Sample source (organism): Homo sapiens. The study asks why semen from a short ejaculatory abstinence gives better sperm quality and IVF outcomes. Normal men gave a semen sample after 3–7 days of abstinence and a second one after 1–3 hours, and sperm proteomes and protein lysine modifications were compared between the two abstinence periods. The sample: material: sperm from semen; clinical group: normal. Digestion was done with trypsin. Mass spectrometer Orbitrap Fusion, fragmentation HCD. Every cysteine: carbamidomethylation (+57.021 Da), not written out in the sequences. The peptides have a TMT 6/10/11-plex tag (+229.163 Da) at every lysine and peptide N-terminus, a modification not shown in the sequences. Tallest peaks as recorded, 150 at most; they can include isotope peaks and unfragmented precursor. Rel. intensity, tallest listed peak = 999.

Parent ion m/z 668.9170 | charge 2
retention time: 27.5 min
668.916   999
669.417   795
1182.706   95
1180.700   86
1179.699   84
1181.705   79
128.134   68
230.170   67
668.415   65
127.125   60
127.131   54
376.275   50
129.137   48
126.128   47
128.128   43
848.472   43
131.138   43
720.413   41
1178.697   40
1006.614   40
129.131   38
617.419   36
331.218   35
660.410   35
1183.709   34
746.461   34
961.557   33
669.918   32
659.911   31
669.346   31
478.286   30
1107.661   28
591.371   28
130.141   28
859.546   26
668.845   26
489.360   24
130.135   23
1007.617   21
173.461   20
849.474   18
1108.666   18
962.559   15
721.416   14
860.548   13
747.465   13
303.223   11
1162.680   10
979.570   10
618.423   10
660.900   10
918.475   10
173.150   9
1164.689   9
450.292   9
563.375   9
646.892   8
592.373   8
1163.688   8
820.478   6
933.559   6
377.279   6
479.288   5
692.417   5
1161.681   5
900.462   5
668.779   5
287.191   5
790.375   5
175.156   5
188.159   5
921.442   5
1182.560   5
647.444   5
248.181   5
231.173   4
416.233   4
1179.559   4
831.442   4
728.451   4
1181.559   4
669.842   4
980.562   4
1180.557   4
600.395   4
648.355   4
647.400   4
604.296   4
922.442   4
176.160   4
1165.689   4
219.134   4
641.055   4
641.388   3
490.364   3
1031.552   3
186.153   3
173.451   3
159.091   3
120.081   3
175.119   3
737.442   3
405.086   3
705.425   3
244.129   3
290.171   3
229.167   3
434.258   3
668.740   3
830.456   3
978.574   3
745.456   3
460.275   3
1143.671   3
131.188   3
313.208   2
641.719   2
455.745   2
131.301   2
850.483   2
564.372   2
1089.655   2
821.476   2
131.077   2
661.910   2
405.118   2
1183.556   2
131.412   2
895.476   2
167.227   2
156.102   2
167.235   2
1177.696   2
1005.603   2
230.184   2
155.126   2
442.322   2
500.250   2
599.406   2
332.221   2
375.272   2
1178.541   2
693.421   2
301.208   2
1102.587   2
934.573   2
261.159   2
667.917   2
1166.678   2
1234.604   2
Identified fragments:
| m/z | ion |
|---|---|
| 376.275 | y1 +K |
| 489.360 | y2 +I |
| 617.419 | y3 +Q |
| 746.461 | y4 +E |
| 859.546 | y5 +L |
| 1006.614 | y6 +F |
| 331.218 | b1 +T |
| 478.286 | b2 +F |
| 591.371 | b3 +L |
| 720.413 | b4 +E |
| 848.472 | b5 +Q |
| 961.557 | b6 +I |
| 599.406 | y3-H2O |
| 600.395 | y3-NH3 |
| 728.451 | y4-H2O |
| 460.275 | b2-H2O |
| 830.456 | b5-H2O |
| 831.442 | b5-NH3 |
| 303.223 | a1 |
| 450.292 | a2 |
| 563.375 | a3 |
| 692.417 | a4 |
| 820.478 | a5 |
| 933.559 | a6 |
| 659.911 | parent-H2O^2 |
| 668.916 | parent^2 |
| 261.159 | int FL |
| 120.081 | imm. F |
| 230.170 | intact tag |
| 126.128 | tag reporter |
| 127.125 | tag reporter |
| 127.131 | tag reporter |
| 128.128 | tag reporter |
| 128.134 | tag reporter |
| 129.131 | tag reporter |
| 129.137 | tag reporter |
| 130.135 | tag reporter |
| 130.141 | tag reporter |
| 131.138 | tag reporter |
| 231.173 | intact tag 13C |
| 332.221 | b1 13C |
| 377.279 | y1 13C |
| 479.288 | b2 13C |
| 490.364 | y2 13C |
| 592.373 | b3 13C |
| 618.423 | y3 13C |
| 660.410 | parent-H2O^2 13C |
| 669.417 | parent^2 13C |
| 669.918 | parent^2 13C2 |
| 693.421 | a4 13C |
| 721.416 | b4 13C |
| 747.465 | y4 13C |
| 821.476 | a5 13C |
| 849.474 | b5 13C |
| 850.483 | b5 13C2 |
| 860.548 | y5 13C |
| 962.559 | b6 13C |
| 1007.617 | y6 13C |
What it could be:
  TFLEQIK (secure)
PTMs: only the fixed ones
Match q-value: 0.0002
Precursor neutral mass: 1335.819 Da
Residues the ladder does not order: none